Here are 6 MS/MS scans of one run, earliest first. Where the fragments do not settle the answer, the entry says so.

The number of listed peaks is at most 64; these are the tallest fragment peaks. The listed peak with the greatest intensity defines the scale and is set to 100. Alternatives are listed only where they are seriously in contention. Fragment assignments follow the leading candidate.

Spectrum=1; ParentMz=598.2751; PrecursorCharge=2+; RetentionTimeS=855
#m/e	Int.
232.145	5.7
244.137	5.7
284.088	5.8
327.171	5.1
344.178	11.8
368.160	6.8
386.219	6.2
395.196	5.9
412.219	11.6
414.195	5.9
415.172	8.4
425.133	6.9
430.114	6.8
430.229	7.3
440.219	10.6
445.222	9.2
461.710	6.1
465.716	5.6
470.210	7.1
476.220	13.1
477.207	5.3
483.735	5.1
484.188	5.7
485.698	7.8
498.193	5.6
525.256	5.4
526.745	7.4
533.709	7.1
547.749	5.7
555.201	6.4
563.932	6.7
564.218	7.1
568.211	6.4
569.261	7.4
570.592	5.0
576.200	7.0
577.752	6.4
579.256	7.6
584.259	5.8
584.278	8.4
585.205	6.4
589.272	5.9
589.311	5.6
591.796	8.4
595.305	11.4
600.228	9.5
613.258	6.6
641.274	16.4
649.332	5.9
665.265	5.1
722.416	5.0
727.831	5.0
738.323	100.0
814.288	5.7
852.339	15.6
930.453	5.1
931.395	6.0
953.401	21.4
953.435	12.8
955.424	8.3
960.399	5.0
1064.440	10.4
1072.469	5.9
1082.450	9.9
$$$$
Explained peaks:
y3 +C[Carbamidomethyl]YK	470.210
y4 +N	584.259
y5 +G	641.274
y6 +P	738.323
y8 +TN	953.401
y8++	477.207
y9 +E	1082.450
b3 +IET	344.178
y9-H2O	1064.440
b4-H2O	440.219
precursor-H2O++	589.272
Possible peptides:
1. IETNPGNC[Carbamidomethyl]YK (confidence 0.99)
Precursor error: +1.4 ppm
Matched intensity: 35%
Backbone bonds with an ion: 7 of 9
Observed mass: 1194.536 Da
Peptide ends: one end was not made by the enzyme

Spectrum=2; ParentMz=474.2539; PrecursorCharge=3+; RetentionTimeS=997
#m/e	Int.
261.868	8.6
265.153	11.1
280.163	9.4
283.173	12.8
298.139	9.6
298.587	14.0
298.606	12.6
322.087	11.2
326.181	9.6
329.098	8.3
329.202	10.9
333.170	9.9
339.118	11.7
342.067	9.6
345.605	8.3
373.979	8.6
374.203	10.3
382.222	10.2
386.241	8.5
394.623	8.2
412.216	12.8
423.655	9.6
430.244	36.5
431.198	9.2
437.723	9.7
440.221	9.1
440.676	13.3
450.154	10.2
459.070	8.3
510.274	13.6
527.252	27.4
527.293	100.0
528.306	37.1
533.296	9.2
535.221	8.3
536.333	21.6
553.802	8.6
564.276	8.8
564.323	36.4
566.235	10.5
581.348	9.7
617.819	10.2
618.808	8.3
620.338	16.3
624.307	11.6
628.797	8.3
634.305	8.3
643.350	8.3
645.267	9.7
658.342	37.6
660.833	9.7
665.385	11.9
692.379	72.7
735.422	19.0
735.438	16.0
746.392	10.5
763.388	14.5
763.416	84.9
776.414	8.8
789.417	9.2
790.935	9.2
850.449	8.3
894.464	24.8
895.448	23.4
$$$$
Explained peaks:
y4	430.244
y5 +P	527.293
y6 +M	658.342
b6	564.323
b7 +Q	692.379
b8 +A	763.416
b8++	382.222
b9 +M	894.464
y3-NH3	326.181
y5-NH3	510.274
y12-H2O++	617.819
b8-NH3	746.392
a6	536.333
Possible peptides:
1. PARPAAQAMPSAPR (confidence 0.85)
2. other (confidence 0.15)
Precursor error: -0.4 ppm
Matched intensity: 44%
Backbone bonds with an ion: 5 of 13
Observed mass: 1419.740 Da

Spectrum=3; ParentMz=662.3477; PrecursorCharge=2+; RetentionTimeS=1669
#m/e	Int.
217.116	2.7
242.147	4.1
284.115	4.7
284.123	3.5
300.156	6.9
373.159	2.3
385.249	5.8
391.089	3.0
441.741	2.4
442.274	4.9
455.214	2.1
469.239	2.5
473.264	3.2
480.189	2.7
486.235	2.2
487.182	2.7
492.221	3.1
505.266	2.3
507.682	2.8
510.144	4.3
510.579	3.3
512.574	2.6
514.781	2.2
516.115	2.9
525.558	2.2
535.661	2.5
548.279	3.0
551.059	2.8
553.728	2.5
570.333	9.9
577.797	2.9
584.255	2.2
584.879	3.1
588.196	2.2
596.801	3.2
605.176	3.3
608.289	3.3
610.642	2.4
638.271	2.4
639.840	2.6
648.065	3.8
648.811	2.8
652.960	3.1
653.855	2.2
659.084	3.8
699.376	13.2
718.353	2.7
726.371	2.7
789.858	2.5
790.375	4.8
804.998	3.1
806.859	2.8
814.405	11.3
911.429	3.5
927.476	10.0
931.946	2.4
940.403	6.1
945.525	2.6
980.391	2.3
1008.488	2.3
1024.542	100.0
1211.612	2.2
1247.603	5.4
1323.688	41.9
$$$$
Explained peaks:
y3 +PIR	385.249
y4 +G	442.274
y5 +Q	570.333
y6 +E	699.376
y7 +D	814.405
y8 +I	927.476
y9 +P	1024.542
b3 +IGE	300.156
y11-H2O++	596.801
precursor	1323.688
int GEP	284.123
int EPID	455.214
Possible peptides:
1. IGEPIDEQGPIR (confidence 0.99)
Precursor error: -1.6 ppm
Matched intensity: 58%
Backbone bonds with an ion: 7 of 11
Observed mass: 1322.681 Da
Peptide ends: one end was not made by the enzyme

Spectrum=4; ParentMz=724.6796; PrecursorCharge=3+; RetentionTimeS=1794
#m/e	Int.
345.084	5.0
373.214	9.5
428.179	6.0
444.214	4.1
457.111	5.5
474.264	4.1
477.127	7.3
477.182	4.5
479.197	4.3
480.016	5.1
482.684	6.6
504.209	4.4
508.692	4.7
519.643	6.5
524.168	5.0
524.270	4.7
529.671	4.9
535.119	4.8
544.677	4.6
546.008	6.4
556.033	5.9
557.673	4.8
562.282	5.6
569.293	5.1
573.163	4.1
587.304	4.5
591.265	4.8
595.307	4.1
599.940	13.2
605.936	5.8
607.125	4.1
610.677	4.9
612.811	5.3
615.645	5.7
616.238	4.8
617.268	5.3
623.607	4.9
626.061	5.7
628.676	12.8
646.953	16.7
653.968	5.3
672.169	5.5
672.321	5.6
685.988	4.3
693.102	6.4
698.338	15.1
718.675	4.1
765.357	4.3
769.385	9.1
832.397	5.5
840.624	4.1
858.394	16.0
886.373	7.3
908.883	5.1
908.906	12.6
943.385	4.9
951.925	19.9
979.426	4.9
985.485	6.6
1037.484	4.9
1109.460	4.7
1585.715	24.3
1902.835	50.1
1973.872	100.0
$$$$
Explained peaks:
y3 +PEK	373.214
y4 +T	474.264
y6 +HS	698.338
y7 +A	769.385
y15	1585.715
y18 +STE	1902.835
y18++	951.925
y19 +A	1973.872
b6	587.304
b9 +GGM	832.397
b6-H2O	569.293
precursor-H2O+++	718.675
Possible peptides:
1. VVASTEGGMDIEDVAHSTPEK (confidence 0.85)
2. other (confidence 0.15)
Precursor error: +5.4 ppm
Matched intensity: 44%
Backbone bonds with an ion: 8 of 20
Observed mass: 2171.017 Da
Peptide ends: one end was not made by the enzyme

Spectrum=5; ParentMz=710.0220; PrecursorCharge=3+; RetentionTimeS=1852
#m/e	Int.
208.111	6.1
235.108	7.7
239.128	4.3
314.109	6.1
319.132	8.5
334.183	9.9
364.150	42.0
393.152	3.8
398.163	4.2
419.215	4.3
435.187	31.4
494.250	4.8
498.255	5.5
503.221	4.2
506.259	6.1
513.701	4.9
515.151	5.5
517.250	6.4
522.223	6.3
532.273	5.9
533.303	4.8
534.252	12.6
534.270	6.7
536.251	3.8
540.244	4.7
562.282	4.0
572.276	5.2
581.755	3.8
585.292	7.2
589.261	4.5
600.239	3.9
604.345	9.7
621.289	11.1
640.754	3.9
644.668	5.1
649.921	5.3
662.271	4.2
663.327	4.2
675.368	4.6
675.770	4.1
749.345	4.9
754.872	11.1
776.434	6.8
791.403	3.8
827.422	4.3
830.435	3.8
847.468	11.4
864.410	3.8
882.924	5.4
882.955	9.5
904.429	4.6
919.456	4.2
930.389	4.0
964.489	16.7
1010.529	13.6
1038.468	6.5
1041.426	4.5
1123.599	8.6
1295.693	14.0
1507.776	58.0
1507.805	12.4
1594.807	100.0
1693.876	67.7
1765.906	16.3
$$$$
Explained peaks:
y5	604.345
y6 +A	675.368
y7 +T	776.434
y8 +A	847.468
y9 +Y	1010.529
y10 +I	1123.599
y12 +TA	1295.693
y14 +PD	1507.776
y15 +S	1594.807
y16 +V	1693.876
y17++ +A	882.955
y18++ +Y	964.489
b3 +AEY	364.150
b4 +A	435.187
b5 +V	534.252
b6 +S	621.289
y8-NH3	830.435
a5	506.259
int YA	235.108
int PDTAI	498.255
Possible peptides:
1. AEYAVSPDTAIYATATGNK[Carbamidomethyl]K (confidence 0.65)
2. AEYAVSPDTAIYATATGNKK[Carbamidomethyl] (confidence 0.05)
3. other (confidence 0.30)
Observed mass: 2127.044 Da

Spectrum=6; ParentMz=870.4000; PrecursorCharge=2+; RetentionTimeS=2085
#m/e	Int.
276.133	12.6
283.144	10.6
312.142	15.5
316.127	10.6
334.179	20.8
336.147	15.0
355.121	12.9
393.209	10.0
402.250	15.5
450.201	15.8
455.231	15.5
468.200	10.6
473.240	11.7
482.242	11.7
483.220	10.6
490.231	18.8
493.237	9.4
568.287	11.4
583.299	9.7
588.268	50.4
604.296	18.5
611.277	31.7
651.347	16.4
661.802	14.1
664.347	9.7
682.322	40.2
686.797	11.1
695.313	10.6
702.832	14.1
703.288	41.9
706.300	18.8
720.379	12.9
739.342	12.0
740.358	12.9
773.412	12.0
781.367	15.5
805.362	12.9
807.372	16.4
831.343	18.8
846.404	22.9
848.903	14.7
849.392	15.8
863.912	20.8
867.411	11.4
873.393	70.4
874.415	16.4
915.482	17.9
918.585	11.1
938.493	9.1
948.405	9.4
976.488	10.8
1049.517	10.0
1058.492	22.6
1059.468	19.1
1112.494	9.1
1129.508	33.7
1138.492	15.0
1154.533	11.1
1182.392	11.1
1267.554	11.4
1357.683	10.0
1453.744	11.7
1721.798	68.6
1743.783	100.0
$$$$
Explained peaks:
y3 +YYK	473.240
y4 +D	588.268
y5 +D	703.288
y7 +GI	873.393
y9 +GQ	1058.492
y10 +A	1129.508
y12++ +FQ	702.832
b4	483.220
b5 +Q	611.277
b6 +A	682.322
b7 +G	739.342
b8 +Q	867.411
b12	1267.554
y3-H2O	455.231
y10-NH3	1112.494
b8-H2O	849.392
Possible peptides:
1. ATYFQAGQGIDDYYK (confidence 0.99)
Precursor error: +0.9 ppm
Matched intensity: 33%
Backbone bonds with an ion: 9 of 14
Observed mass: 1738.785 Da
Peptide ends: one end was not made by the enzyme

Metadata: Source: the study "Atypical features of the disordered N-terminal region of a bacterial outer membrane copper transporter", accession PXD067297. The sample was taken from Caulobacter vibrioides NA1000. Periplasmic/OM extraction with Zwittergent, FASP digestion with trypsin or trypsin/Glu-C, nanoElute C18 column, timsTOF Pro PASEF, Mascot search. The sample: strain: NA1000; medium: PYE. Protein cleavage by trypsin. The mass spectrometer was timsTOF Pro.